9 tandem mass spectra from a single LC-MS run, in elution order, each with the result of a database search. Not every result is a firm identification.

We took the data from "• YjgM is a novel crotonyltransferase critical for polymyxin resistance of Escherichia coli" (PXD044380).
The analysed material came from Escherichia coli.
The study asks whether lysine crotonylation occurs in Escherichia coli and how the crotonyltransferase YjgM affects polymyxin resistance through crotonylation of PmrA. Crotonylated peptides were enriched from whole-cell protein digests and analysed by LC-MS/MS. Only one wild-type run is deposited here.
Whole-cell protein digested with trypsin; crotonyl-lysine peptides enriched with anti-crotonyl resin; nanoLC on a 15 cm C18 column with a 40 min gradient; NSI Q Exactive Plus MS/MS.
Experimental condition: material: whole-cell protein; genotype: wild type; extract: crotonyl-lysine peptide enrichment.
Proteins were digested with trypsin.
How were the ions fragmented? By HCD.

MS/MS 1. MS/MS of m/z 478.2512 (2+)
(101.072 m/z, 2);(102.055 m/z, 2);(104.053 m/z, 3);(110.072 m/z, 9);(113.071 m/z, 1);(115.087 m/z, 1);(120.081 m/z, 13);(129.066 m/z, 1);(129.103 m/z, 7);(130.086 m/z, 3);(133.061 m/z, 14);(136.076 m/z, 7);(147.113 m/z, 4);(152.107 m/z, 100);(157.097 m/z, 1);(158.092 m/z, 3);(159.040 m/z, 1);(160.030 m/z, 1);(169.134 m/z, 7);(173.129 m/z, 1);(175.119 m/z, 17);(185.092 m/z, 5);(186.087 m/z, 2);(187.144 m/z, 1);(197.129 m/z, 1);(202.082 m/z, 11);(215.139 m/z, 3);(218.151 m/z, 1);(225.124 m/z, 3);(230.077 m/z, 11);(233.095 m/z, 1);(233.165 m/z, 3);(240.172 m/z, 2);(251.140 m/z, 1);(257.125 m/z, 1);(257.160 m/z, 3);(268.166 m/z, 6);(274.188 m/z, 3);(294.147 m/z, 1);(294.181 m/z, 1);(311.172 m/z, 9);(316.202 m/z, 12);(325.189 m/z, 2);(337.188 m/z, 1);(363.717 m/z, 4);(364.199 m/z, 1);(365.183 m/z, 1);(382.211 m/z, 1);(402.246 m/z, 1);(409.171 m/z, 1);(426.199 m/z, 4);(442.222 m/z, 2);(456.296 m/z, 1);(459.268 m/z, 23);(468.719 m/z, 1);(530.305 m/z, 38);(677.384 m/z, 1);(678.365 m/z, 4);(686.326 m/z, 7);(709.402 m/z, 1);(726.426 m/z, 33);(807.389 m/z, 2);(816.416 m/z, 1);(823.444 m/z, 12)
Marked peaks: -
Proposed peptides: no peptide assigned

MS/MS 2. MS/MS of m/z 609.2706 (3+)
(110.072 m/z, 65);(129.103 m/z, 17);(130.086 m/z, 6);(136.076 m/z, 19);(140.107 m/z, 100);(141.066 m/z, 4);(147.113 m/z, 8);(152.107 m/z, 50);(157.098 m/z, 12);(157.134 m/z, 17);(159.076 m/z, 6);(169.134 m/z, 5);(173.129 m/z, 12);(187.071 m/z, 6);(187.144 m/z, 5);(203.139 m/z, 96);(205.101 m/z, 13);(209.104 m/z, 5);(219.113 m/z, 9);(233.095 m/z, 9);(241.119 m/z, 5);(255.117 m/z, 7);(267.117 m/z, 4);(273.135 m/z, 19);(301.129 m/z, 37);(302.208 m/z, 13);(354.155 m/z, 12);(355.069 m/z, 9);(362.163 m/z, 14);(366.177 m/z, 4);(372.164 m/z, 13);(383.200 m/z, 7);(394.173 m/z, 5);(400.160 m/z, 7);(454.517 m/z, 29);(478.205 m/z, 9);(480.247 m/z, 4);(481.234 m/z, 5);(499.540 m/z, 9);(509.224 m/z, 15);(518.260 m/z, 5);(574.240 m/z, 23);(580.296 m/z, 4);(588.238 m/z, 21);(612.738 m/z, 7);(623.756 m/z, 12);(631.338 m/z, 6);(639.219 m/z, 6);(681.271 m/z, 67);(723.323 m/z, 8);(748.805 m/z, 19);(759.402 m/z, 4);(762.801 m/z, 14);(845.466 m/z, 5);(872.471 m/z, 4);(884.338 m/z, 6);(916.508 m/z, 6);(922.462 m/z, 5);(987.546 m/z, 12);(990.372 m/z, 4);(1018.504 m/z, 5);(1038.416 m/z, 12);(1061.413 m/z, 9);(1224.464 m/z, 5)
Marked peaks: -
Proposed peptides: unidentified

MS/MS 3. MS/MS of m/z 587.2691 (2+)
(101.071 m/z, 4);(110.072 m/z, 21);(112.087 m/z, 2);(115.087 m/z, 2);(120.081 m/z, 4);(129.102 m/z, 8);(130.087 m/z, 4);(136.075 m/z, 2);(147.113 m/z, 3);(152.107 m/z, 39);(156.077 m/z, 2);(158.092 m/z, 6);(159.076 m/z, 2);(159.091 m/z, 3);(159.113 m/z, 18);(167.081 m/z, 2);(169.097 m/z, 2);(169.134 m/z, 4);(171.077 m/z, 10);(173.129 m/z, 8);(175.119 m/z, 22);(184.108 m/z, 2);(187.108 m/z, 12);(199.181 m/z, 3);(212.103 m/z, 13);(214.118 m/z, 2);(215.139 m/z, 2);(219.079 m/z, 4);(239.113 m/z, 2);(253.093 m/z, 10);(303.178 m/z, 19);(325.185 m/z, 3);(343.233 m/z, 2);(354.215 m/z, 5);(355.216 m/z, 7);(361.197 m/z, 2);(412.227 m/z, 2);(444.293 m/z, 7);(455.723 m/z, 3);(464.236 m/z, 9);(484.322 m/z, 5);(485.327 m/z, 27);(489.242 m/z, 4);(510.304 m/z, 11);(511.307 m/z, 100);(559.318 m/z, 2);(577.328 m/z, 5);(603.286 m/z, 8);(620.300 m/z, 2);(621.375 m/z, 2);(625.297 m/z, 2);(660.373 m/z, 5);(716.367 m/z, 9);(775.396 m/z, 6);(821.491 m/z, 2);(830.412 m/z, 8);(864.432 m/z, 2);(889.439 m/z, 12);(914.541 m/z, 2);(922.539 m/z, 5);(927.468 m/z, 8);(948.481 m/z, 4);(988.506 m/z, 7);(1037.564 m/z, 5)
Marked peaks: -
Proposed peptides: unidentified

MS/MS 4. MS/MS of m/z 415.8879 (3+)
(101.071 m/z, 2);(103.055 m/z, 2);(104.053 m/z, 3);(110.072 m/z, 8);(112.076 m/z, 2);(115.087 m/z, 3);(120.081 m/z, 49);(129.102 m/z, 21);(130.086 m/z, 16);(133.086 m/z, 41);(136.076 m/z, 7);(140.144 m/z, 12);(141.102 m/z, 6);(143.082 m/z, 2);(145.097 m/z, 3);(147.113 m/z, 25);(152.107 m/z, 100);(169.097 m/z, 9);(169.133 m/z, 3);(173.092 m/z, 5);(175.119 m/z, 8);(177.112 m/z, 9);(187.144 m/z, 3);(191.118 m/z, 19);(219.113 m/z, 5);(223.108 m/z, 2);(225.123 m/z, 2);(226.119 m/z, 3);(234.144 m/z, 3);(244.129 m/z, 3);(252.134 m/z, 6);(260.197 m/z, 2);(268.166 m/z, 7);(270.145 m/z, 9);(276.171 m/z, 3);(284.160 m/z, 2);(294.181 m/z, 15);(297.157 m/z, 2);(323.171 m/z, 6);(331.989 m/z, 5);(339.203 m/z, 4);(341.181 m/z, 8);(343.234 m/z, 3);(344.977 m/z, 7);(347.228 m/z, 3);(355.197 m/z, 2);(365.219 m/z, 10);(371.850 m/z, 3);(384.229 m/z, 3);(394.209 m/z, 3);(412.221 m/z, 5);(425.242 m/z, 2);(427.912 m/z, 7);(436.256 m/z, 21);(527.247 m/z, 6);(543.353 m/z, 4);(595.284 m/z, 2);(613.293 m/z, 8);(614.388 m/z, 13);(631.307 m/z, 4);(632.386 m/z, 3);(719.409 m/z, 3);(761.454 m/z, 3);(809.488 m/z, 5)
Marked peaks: -
Proposed peptides: unknown

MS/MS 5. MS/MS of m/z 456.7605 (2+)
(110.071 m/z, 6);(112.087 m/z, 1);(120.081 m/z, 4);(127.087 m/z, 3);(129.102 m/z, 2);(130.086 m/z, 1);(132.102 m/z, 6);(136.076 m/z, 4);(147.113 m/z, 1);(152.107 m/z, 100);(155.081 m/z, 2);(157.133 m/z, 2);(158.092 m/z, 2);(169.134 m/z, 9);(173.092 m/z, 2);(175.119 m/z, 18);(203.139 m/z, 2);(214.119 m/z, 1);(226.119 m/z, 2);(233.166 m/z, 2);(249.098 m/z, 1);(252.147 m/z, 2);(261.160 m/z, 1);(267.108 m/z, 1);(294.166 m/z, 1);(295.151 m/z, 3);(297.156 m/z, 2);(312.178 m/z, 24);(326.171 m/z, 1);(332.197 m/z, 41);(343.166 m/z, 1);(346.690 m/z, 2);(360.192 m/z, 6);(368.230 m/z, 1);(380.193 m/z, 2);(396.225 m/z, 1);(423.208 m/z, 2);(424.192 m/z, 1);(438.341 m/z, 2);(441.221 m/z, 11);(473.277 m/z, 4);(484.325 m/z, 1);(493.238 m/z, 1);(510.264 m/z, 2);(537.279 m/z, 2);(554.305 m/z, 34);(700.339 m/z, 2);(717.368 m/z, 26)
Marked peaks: {"y1 +I": 132.102, "y2 +A": 203.139, "b2 +GP": 155.081, "b3 +A": 226.119, "b4 +A": 297.156, "b5 +V": 396.225, "b6 +N": 510.264, "b6-NH3": 493.238, "a2": 127.087, "a5": 368.230}
Proposed peptides:
1. GPAAVNVTAI 0.90

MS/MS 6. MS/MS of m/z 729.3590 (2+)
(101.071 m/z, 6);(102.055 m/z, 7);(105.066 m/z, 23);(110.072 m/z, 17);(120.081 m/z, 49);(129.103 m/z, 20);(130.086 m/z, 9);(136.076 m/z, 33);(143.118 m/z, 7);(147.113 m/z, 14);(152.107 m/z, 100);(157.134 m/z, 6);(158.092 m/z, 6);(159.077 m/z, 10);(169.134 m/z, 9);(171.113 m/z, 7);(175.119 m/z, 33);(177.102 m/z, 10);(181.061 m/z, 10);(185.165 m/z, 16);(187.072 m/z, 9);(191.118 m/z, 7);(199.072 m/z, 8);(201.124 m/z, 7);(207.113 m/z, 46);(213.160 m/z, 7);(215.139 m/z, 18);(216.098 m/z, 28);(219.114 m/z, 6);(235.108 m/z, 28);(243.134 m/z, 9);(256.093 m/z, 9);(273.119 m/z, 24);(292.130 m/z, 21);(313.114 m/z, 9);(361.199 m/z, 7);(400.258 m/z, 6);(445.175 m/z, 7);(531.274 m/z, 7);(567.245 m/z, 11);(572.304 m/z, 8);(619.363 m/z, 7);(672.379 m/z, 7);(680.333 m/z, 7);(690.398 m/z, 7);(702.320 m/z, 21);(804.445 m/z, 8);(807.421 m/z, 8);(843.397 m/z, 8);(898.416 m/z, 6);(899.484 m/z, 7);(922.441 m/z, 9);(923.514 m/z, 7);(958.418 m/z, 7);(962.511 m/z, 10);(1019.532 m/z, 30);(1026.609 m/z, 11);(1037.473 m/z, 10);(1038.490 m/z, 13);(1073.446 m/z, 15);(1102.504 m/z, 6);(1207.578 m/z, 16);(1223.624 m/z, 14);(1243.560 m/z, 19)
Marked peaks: {"y1 +R": 175.119, "y2 +W": 361.199, "y5 +PDE": 702.320, "y8 +GM[Oxidation]K[Crotonyl]": 1102.504, "b2 +EL": 243.134, "y1-NH3": 158.092, "a1": 102.055, "a2": 215.139}
Proposed peptides:
1. ELLGM[Oxidation]K[Crotonyl]PDEWR 0.70

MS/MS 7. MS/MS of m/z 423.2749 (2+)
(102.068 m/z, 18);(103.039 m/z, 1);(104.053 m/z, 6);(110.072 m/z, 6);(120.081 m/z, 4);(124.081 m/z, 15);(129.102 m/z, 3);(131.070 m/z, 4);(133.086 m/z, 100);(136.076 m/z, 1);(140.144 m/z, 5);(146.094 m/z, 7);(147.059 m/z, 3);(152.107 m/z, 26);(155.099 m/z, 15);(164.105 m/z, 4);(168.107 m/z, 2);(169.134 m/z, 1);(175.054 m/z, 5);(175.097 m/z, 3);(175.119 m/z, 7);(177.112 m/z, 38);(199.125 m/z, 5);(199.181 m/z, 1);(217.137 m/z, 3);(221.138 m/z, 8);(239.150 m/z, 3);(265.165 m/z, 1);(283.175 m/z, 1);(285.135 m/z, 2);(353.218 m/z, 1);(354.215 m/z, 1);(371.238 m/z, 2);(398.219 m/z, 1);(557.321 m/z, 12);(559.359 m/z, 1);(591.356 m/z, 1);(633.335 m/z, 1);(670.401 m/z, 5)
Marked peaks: -
Proposed peptides: not identified

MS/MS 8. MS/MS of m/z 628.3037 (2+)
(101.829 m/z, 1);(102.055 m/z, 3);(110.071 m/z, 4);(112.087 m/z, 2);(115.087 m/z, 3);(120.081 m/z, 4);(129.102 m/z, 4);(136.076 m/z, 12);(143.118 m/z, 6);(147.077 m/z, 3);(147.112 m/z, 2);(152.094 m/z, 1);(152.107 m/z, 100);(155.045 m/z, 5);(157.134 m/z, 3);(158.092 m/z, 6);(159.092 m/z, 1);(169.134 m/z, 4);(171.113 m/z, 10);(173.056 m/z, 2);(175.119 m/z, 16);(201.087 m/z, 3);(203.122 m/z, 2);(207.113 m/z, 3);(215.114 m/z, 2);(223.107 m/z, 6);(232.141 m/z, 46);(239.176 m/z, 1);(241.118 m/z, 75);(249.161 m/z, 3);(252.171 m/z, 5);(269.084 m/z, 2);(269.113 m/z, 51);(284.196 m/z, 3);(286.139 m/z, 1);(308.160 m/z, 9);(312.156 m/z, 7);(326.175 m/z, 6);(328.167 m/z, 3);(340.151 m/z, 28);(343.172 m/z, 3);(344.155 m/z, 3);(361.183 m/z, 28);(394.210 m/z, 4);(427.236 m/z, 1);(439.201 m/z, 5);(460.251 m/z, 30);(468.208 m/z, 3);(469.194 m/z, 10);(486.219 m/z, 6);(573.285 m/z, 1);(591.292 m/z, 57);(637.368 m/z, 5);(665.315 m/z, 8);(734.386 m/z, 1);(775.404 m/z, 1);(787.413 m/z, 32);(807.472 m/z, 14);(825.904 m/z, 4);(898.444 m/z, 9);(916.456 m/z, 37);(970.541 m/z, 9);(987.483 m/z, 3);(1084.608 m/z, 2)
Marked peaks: -
Proposed peptides: unknown

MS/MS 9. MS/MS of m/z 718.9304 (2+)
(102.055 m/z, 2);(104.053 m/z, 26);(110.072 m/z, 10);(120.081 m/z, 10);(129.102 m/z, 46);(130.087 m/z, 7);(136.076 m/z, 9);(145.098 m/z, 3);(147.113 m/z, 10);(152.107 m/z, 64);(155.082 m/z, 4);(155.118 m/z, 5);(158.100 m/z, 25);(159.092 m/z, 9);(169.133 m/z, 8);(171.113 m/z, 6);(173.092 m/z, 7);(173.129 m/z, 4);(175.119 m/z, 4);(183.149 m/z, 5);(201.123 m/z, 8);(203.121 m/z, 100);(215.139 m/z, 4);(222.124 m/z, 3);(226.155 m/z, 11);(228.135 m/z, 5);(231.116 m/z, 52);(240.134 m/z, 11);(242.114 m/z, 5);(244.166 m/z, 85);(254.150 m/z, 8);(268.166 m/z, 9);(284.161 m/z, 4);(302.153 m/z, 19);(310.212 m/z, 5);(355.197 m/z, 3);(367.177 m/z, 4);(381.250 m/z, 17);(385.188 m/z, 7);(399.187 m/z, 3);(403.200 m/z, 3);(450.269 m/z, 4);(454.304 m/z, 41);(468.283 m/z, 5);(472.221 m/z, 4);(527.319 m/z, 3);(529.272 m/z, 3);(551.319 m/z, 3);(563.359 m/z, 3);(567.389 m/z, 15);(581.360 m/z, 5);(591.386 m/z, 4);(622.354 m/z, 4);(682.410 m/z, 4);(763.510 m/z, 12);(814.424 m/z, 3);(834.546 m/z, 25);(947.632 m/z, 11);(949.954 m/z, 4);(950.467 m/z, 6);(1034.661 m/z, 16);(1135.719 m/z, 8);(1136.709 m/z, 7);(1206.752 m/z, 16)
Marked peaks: -
Proposed peptides: not identified